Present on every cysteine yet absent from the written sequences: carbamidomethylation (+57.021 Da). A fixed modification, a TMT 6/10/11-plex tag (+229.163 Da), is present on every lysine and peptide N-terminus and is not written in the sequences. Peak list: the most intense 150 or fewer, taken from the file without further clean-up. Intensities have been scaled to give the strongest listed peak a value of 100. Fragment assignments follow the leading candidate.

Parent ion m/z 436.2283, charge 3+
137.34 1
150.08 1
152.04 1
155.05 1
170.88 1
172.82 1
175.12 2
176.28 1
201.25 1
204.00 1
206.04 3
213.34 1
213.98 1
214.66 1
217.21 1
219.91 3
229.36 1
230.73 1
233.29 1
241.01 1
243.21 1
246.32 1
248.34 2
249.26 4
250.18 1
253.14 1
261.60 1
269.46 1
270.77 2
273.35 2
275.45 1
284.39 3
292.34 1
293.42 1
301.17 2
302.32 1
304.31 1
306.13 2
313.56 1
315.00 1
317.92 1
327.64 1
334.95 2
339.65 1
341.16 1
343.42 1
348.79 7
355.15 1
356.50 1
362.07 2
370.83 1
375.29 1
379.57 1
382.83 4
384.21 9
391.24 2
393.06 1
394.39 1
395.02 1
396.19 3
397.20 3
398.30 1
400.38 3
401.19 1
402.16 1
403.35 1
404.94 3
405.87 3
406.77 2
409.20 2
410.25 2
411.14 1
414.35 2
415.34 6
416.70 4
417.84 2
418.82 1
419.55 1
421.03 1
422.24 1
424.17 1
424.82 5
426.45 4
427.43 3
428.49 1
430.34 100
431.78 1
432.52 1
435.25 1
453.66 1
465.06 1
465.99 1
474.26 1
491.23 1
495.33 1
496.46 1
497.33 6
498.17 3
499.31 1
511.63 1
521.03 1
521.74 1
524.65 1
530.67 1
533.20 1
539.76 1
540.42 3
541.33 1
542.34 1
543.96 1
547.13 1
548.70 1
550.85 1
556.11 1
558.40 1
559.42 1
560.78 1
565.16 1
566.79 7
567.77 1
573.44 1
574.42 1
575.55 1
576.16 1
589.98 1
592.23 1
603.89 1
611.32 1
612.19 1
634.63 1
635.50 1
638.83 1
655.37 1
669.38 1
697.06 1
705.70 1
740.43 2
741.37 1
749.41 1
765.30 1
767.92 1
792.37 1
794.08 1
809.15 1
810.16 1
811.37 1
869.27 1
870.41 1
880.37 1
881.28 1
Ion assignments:
- 540.42: y4+
- 348.79: b4++
- 384.21: b5++ +A
- 566.79: b8++ +LHD
- 409.20: y3-H2O+
- 430.34: parent-H2O+++
- 541.33: y4+ iso1
Proposed sequence: AHEEALHDR - confident, 99%
Molecular formula: C52[13C]4H88N17[15N]O18 | Precursor error: +0.2 ppm | Intensity explained: 46% | Bond coverage: 3 of 8 | Protein match: Dynein light chain roadblock-type (PAPYR_3079, A0ABQ8UPR4) | Protein positions: 58-66 | Organism: Paratrimastix pyriformis | Measured neutral mass: 1305.663 Da | Residues whose order the peaks leave open: A1-E4, L6-D8

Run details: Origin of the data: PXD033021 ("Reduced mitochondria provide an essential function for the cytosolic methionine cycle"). The biological material was derived from Paratrimastix pyriformis. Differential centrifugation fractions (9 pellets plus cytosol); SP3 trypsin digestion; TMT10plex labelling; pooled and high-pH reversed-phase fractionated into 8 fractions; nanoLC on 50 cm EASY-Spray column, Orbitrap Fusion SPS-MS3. Conditions of this sample: material: cells; tmt channels: differential centrifugation subcellular fractions (LOPIT). Digestion was done with trypsin. Tandem mass spectra were obtained on Orbitrap Fusion by means of CID fragmentation. Fragment m/z values are accurate only to about 0.5.